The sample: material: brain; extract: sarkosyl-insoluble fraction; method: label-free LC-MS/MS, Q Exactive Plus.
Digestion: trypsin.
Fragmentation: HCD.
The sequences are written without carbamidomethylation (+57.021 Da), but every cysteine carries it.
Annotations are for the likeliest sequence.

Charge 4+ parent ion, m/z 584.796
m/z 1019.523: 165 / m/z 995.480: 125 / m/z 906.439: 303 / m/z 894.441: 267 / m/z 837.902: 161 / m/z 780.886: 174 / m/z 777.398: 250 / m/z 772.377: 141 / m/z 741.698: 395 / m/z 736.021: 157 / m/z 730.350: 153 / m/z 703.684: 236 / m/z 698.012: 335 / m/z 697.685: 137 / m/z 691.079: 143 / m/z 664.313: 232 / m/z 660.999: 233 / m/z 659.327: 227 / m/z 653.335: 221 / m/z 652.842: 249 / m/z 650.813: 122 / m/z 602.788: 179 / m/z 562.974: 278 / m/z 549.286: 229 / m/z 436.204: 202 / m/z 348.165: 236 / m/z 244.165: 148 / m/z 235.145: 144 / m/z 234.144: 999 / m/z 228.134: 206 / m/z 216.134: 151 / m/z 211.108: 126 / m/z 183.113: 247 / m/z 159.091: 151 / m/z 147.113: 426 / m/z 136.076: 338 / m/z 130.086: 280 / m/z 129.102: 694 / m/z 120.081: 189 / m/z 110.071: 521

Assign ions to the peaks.
147.113 [y1] | 234.144 [y2] | 436.204 [y4] | 549.286 [y5] | 664.313 [y6] | 777.398 [y7] | 906.439 [y8] | 1019.523 [y9] | 660.999 [y17^3+] | 703.684 [y18^3+] | 741.698 [y19^3+] | 228.134 [b2] | 659.327 [b11^2+] | 894.441 [b15^2+] | 129.102 [y1-H2O] | 130.086 [y1-NH3] | 216.134 [y2-H2O] | 211.108 [b2-NH3] | 650.813 [b11-NH3^2+] | 110.071 [imm. H]

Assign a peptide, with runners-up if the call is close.
LNQGTERHLMHLELDISDSK
Est. probability: 99%
Next best: none

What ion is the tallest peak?
Peak at m/z 234.144, assigned y2: the last 2 residues (SK), charge 1+.

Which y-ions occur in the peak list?
y1, y2, y4, y5, y6, y7, y8, y9, y17, y18 and y19.

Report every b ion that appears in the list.
b2, b11 and b15.